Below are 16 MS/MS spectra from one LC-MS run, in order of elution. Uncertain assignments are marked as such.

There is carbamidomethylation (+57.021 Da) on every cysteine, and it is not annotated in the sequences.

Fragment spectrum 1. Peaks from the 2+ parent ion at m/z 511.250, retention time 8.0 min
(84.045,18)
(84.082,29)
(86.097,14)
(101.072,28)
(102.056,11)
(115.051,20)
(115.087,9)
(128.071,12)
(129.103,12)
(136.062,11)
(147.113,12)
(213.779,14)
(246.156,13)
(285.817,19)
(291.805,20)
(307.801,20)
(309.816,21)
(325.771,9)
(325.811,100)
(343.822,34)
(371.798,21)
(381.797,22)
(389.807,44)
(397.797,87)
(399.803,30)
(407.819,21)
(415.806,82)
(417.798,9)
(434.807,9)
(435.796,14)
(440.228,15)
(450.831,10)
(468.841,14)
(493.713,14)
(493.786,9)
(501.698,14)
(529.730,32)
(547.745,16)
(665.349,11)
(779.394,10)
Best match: GGQNSTAASTK, 0.90
Peak identities: 84.045 = Q-NH3 immonium | 84.082 = K-NH3 immonium | 101.072 = Q immonium | 115.051 = b2 | 129.103 = y1-H2O | 147.113 = y1 | 665.349 = y7 | 779.394 = y8

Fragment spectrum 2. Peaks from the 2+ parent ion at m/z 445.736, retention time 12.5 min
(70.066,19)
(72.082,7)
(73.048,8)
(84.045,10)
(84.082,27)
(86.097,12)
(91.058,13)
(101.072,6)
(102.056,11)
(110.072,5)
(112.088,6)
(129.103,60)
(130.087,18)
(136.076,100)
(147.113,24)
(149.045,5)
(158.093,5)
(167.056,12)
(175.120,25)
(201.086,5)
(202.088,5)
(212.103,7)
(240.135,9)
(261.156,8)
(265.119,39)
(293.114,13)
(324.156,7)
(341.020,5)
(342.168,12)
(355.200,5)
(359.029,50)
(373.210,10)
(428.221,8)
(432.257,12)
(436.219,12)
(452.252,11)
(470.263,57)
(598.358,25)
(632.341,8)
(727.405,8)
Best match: KEPEIM(ox)K, 0.50; alternatively YEEKPPK, 0.20
More than one sequence is compatible with the scan.
Peak identities, taking the likeliest candidate: 70.066 = P immonium | 84.045 = E-H2O immonium | 84.082 = K-NH3 immonium | 86.097 = L/I immonium | 102.056 = E immonium | 129.103 = y1-H2O | 130.087 = y1-NH3 | 147.113 = y1 | 240.135 = b2-H2O | 355.200 = b3

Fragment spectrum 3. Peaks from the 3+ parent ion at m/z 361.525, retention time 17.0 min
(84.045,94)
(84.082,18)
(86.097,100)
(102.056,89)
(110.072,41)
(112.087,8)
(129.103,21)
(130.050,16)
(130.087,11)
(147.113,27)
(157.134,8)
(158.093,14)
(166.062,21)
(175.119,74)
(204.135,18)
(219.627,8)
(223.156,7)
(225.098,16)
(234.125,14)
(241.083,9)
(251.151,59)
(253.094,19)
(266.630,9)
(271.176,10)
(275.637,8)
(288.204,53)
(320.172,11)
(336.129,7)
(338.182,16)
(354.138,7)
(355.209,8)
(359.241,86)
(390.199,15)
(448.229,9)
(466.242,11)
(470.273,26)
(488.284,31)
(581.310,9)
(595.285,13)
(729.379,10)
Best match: IHSQEEALR, 0.99
Peak identities: 84.045 = E-H2O immonium | 86.097 = L/I immonium | 102.056 = E immonium | 110.072 = H immonium | 112.087 = R-NH3 immonium | 158.093 = y1-NH3 | 175.119 = y1 | 223.156 = a2 | 225.098 = internal HS | 251.151 = b2 | 271.176 = y2-NH3 | 288.204 = y2 | 320.172 = b3-H2O | 338.182 = b3 | 359.241 = y3 | 448.229 = b4-H2O | 466.242 = b4 | 470.273 = y4-H2O | 488.284 = y4 | 595.285 = b5

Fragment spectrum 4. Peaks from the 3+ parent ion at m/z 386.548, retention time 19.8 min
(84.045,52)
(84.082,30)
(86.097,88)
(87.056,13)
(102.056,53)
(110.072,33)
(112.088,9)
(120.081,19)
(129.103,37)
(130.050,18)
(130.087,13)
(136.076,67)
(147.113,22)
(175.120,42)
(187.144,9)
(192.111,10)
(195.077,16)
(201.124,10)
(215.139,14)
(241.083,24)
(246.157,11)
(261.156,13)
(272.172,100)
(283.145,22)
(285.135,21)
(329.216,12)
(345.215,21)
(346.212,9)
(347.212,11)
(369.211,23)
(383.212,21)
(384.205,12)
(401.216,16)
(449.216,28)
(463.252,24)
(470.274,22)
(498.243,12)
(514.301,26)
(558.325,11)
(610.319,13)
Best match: ARLEVENQAK, 0.90
Peak identities: 84.045 = E-H2O immonium | 84.082 = K-NH3 immonium | 86.097 = L/I immonium | 87.056 = N immonium | 102.056 = E immonium | 112.088 = R-NH3 immonium | 129.103 = y1-H2O | 130.087 = y1-NH3 | 147.113 = y1 | 201.124 = y2-NH3 | 346.212 = y3 | 470.274 = b4

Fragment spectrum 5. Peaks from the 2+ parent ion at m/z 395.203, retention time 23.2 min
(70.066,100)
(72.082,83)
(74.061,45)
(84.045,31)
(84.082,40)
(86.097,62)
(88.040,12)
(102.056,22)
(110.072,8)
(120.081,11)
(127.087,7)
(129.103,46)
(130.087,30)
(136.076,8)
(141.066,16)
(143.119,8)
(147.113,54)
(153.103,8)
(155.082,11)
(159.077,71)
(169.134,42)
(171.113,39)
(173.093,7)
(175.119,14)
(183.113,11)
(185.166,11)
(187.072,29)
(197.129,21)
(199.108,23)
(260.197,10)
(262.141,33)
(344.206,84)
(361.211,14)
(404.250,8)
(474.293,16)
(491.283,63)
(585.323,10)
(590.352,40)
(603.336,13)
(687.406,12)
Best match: DAELVDK, 0.99
Peak identities: 72.082 = V immonium | 84.045 = E-H2O immonium | 84.082 = K-NH3 immonium | 86.097 = L/I immonium | 88.040 = a1 | 102.056 = E immonium | 129.103 = y1-H2O | 130.087 = y1-NH3 | 147.113 = y1 | 159.077 = a2 | 187.072 = b2 | 262.141 = y2 | 361.211 = y3 | 474.293 = y4 | 585.323 = y5-H2O | 603.336 = y5

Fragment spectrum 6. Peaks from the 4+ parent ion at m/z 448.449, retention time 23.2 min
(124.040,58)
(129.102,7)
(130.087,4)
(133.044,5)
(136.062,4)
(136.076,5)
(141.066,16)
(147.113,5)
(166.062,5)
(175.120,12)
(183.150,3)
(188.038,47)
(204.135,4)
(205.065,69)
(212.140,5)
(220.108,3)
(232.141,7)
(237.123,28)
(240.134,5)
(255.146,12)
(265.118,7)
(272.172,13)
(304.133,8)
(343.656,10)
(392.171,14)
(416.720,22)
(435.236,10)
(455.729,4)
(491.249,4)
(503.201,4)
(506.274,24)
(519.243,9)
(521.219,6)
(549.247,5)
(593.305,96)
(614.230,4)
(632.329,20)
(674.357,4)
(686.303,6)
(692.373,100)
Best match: VHSGERPFACEECGR, 0.90
Peak identities: 133.044 = C(cam) immonium | 175.120 = y1 | 232.141 = y2 | 392.171 = y3 | 455.729 = b8²⁺ | 491.249 = b9²⁺ | 503.201 = y4-H2O | 521.219 = y4
Probable co-eluting peptide: GM(ox)VSAYPR, 2+, precursor 448.72. Ions: 205.065 = b2 | 272.172 = y2 | 304.133 = b3 | 435.236 = y3 | 506.274 = y4 | 593.305 = y5 | 692.373 = y6

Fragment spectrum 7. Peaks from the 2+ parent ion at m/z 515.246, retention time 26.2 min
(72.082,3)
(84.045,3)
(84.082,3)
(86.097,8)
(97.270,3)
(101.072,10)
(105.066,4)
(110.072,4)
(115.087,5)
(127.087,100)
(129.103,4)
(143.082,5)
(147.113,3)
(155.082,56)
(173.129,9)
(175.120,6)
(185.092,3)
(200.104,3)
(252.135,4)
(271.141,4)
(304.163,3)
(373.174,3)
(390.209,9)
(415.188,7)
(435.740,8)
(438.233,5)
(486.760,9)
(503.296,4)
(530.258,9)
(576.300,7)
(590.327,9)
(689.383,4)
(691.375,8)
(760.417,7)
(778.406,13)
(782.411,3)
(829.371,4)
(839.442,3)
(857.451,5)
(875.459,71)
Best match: SIPSDPEER, 0.90
Peak identities: 84.045 = E-H2O immonium | 86.097 = L/I immonium | 173.129 = a2 | 175.120 = y1 | 304.163 = y2 | 415.188 = y7²⁺ | 530.258 = y4 | 829.371 = y7
Probable co-eluting peptide: AAQALSVQDK, 2+, precursor 515.78. Ions: 143.082 = b2 | 147.113 = y1 | 271.141 = b3 | 576.300 = y5 | 689.383 = y6 | 760.417 = y7

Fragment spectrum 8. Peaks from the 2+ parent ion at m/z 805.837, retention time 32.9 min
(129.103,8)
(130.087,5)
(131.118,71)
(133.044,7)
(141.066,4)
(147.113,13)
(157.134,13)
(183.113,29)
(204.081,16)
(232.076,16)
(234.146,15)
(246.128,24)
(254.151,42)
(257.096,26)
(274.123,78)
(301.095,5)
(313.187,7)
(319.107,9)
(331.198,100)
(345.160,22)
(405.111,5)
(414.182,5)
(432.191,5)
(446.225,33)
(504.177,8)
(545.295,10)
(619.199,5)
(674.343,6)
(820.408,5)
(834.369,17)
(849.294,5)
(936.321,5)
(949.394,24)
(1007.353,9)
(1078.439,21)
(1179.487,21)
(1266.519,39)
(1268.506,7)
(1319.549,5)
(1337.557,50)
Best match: LCASTEDCEVDPSK, 0.99
Peak identities: 129.103 = y1-H2O | 130.087 = y1-NH3 | 133.044 = C(cam) immonium | 147.113 = y1 | 204.081 = internal CA-CO | 232.076 = internal CA | 234.146 = y2 | 246.128 = a2 | 274.123 = b2 | 301.095 = internal CAS-H2O | 313.187 = y3-H2O | 319.107 = internal CAS | 331.198 = y3 | 345.160 = b3 | 405.111 = internal EDC | 414.182 = b4-H2O | 432.191 = b4 | 446.225 = y4 | 504.177 = internal DCEV | 545.295 = y5 | 674.343 = y6 | 834.369 = y7 | 949.394 = y8 | 1078.439 = y9 | 1179.487 = y10 | 1266.519 = y11 | 1319.549 = y12-H2O | 1337.557 = y12

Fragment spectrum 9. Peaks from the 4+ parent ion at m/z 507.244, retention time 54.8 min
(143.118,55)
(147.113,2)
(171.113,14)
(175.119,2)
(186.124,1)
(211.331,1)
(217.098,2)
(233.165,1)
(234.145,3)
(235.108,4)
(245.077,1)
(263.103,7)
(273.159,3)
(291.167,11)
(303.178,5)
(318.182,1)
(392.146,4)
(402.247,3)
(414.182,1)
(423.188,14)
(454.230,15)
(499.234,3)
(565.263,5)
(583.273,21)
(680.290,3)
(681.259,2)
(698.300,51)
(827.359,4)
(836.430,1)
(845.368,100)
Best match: NVHM(ox)NDNVLHSAFEVGAR, 0.90
Peak identities: 175.119 = y1 | 186.124 = a2 | 303.178 = y3 | 402.247 = y4 | 499.234 = b13³⁺ | 836.430 = y8
Probable co-eluting peptide: GLFDEYGSK, 2+, precursor 508.24. Ions: 147.113 = y1 | 171.113 = b2 | 234.145 = y2 | 291.167 = y3 | 318.182 = b3 | 454.230 = y4 | 583.273 = y5 | 698.300 = y6 | 845.368 = y7

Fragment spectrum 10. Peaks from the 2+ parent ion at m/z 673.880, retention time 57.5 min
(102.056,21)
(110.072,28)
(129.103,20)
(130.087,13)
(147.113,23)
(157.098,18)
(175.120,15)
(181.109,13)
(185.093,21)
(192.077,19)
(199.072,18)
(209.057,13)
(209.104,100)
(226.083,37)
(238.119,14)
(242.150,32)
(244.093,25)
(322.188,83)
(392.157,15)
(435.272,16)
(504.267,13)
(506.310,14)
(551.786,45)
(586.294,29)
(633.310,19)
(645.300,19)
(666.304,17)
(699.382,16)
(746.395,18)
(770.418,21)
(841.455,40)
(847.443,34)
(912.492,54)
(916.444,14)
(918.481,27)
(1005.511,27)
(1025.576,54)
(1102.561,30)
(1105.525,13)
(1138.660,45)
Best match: AHLLAAALGPAGER, 0.99
Peak identities: 102.056 = E immonium | 110.072 = H immonium | 175.120 = y1 | 181.109 = a2 | 209.104 = b2 | 242.150 = internal ALG | 322.188 = b3 | 435.272 = b4 | 506.310 = b5 | 586.294 = y6 | 699.382 = y7 | 770.418 = y8 | 841.455 = y9 | 912.492 = y10 | 1025.576 = y11 | 1138.660 = y12

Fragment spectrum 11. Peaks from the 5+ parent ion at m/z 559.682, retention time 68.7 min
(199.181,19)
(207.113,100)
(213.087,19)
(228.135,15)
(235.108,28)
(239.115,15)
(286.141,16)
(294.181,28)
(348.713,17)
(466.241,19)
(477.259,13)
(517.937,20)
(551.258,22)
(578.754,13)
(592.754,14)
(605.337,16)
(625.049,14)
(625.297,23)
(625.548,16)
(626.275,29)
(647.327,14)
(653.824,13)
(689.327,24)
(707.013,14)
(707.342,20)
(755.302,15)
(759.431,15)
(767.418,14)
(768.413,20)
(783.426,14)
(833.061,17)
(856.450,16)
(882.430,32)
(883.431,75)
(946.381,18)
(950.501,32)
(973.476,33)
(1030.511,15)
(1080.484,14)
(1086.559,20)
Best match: ALLGSYAHSVEDTHVQIGQVHEEFK, 0.90
Peak identities: 294.181 = y2 | 466.241 = internal THVQ | 517.937 = y13³⁺ | 689.327 = y5 | 707.013 = y18³⁺ | 707.342 = y18³⁺ isotope | 833.061 = y22³⁺ | 883.431 = b24³⁺ | 973.476 = y8 | 1086.559 = y9

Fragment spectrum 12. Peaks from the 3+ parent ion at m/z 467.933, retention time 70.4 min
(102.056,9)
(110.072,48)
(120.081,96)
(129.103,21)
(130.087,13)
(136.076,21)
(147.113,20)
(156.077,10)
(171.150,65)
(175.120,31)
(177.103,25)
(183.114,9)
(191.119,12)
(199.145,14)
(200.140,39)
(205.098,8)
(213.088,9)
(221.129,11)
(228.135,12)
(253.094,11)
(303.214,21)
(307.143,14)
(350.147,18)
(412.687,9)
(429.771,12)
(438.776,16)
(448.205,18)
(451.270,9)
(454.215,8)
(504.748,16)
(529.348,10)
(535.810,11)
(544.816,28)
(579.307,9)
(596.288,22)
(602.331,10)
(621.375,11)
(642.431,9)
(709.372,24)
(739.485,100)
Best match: VVDPDHPLAALVR, 0.99
Peak identities: 110.072 = H immonium | 171.150 = a2 | 175.120 = y1 | 199.145 = b2 | 350.147 = internal PDH | 438.776 = y8²⁺ | 529.348 = y5 | 535.810 = y10-H2O²⁺ | 544.816 = y10²⁺ | 602.331 = y11²⁺ | 642.431 = y6 | 739.485 = y7

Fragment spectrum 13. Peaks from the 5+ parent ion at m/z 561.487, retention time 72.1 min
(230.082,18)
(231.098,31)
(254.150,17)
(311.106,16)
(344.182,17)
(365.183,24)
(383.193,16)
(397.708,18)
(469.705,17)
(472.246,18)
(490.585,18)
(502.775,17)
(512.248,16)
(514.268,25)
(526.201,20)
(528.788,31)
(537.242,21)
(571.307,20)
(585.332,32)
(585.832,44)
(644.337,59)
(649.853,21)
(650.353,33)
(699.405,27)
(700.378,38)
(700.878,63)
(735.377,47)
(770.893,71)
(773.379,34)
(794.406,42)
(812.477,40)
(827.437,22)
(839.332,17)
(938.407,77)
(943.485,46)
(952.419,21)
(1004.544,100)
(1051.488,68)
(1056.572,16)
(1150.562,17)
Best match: VCEHPLSDIVIAGEAAHPLPHTFHR, 0.90
Peak identities: 397.708 = y6²⁺ | 469.705 = b8²⁺ | 490.585 = y13³⁺ | 502.775 = y8²⁺ | 514.268 = y14³⁺ | 526.201 = b4 | 571.307 = y9²⁺ | 735.377 = y13²⁺ | 770.893 = y14²⁺ | 794.406 = y6 | 827.437 = y15²⁺ | 938.407 = b8 | 1004.544 = y8 | 1051.488 = b9 | 1150.562 = b10

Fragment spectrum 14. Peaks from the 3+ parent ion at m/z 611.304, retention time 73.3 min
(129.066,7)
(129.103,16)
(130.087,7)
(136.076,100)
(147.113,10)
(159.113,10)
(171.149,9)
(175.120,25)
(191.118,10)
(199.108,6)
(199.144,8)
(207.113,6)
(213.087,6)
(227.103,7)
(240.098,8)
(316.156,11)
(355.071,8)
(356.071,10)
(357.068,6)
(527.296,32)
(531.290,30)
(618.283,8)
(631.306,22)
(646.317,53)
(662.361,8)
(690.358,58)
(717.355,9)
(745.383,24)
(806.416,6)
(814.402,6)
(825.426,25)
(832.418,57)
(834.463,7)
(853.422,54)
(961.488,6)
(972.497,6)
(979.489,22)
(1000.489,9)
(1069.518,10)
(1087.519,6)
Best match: RQIEYYFSVDNLER, 0.99
Peak identities: 136.076 = Y immonium | 175.120 = y1 | 191.118 = b3-NH3²⁺ | 527.296 = b4 | 531.290 = y4 | 646.317 = y5 | 662.361 = a5 | 690.358 = b5 | 745.383 = y6 | 814.402 = y7-H2O | 825.426 = a6 | 832.418 = y7 | 853.422 = b6 | 972.497 = a7 | 979.489 = y8 | 1000.489 = b7 | 1069.518 = b8-H2O | 1087.519 = b8

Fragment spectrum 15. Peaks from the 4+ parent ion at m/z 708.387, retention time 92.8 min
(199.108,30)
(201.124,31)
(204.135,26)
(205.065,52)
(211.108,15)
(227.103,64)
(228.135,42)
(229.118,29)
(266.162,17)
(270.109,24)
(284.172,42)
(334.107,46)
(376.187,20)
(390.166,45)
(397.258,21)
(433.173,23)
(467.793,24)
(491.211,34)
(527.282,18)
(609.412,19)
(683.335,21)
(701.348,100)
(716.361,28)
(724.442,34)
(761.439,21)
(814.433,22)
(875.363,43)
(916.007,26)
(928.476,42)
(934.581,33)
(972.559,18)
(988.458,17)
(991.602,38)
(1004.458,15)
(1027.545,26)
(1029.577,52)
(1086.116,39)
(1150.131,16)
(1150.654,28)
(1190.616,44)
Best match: GM(ox)EVVQLNLSRPIEEQGPLDVIIHK, 0.99
Peak identities: 205.065 = b2 | 266.162 = y2-H2O | 270.109 = b3-CH4SO | 284.172 = y2 | 334.107 = b3 | 397.258 = y3 | 433.173 = b4 | 467.793 = y8²⁺ | 609.412 = y5 | 724.442 = y6 | 916.007 = y16²⁺ | 934.581 = y8 | 972.559 = y17²⁺ | 991.602 = y9 | 1029.577 = y18²⁺ | 1086.116 = y19²⁺ | 1150.131 = y20²⁺

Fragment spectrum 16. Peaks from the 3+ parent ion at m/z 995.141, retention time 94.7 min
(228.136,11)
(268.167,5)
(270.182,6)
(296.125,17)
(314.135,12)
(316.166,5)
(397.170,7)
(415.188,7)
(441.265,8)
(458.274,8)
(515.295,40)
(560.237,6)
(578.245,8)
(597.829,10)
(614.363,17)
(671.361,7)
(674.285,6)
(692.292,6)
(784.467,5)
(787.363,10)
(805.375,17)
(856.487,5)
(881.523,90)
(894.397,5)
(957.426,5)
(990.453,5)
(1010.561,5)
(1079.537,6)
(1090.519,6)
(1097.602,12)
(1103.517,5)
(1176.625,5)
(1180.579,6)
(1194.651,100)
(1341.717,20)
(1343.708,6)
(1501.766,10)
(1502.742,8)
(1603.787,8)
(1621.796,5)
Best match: INPSETYPAFCTTCFPSEPGLVGPSVR, 0.90
Peak identities: 228.136 = b2 | 268.167 = internal PGL | 270.182 = internal GLV | 296.125 = internal PSE-H2O | 314.135 = internal PSE | 316.166 = internal PAF | 441.265 = y9²⁺ | 458.274 = y4 | 515.295 = y5 | 578.245 = internal PSETY | 597.829 = y12²⁺ | 614.363 = y6 | 671.361 = y13²⁺ | 784.467 = y8 | 787.363 = b7-H2O | 805.375 = b7 | 881.523 = y9 | 1010.561 = y10 | 1097.602 = y11 | 1103.517 = b10-NH3 | 1194.651 = y12 | 1341.717 = y13 | 1501.766 = y14

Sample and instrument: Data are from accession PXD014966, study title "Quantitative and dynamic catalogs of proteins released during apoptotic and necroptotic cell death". Sample source (organism): Homo sapiens. Conditions of this sample: time: 7 h; method: label-free. Cleavage enzyme: trypsin. Precursors were fragmented using HCD.